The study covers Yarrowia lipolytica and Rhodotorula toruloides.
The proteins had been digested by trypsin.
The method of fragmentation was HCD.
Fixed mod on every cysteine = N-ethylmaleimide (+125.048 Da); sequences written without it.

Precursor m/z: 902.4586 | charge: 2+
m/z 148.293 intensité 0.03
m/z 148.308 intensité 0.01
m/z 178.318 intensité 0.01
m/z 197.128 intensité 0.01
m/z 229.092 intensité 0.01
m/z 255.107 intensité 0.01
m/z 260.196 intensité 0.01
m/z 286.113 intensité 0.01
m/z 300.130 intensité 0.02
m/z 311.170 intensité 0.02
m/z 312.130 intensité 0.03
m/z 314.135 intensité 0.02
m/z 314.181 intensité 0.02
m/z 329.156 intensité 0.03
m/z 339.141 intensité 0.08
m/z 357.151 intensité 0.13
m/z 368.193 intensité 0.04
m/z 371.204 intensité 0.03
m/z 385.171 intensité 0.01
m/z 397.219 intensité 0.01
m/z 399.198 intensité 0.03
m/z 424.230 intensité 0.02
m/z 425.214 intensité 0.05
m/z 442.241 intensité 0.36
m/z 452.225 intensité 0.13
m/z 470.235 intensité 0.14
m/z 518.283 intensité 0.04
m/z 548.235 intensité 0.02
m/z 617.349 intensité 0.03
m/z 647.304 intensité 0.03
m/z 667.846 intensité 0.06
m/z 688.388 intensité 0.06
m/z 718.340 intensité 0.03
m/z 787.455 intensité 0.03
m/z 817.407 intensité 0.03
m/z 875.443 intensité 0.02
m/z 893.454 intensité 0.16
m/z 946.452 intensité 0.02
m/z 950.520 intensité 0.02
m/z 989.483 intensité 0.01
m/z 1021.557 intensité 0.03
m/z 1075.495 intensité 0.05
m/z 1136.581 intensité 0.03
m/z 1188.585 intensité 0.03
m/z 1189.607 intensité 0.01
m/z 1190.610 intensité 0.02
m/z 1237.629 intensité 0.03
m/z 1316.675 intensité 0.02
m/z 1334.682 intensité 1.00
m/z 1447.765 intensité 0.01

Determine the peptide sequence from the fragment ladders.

For the precursor at m/z 902.4586 in charge state 2+, the neutral mass is 1802.903 Da.

Stepping through the y ions from the C-terminus, beginning from water plus a proton (19.018):
y2 260.196: +241.178 = a gap that fits K + L/I (order open)
y4 518.283: +258.087 = a gap consistent with E + E
y5 617.349: +99.066 = V
y6 688.388: +71.039 = A
y7 787.455: +99.067 = V
y8 950.520: +163.065 = Y
y9 1021.557: +71.037 = A
y10 1136.581: +115.024 = D
y11 1237.629: +101.048 = T
y12 1334.682: +97.053 = P
y13 1447.765: +113.083 = L/I
Remaining mass between the last y ion and MH+: 356.14 = a gap that fits C(+125.05) + K (order open)

b ladder as read from the N-terminus, with a proton (1.007) as the base:
b? 300.130: +299.123 = a gap, left open
b? 357.151: +57.021 = G
b? 470.235: +113.084 = L/I

Partial sequence: [299.123]GLPTDAYVAV[258.087][241.178]. Mass does not tell L from I, so L stands for either.

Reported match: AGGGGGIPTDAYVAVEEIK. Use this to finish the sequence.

299.123 = AGGGG (calculated 299.123)
258.087 = EE (calculated 258.085)
241.178 = IK (calculated 241.179)
Total: 1802.905 Da calculated, 1802.903 Da from the precursor.

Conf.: 0.99
Explained peaks:
1334.682: y12
442.241: a7
893.454: p-H2O^2
470.235: b7
452.225: b7-H2O
357.151: b6
339.141: b6-H2O
688.388: y6
667.846: y12^2
518.283: y4
1021.557: y9
329.156: a6
1136.581: y10
617.349: y5
787.455: y7
647.304: internal PTDAYV
1237.629: y11
950.520: y8
1316.675: y12-H2O
548.235: internal PTDAY
314.135: internal PTD
300.130: b5
385.171: internal PTDA
229.092: internal GGGG
1447.765: y13
260.196: y2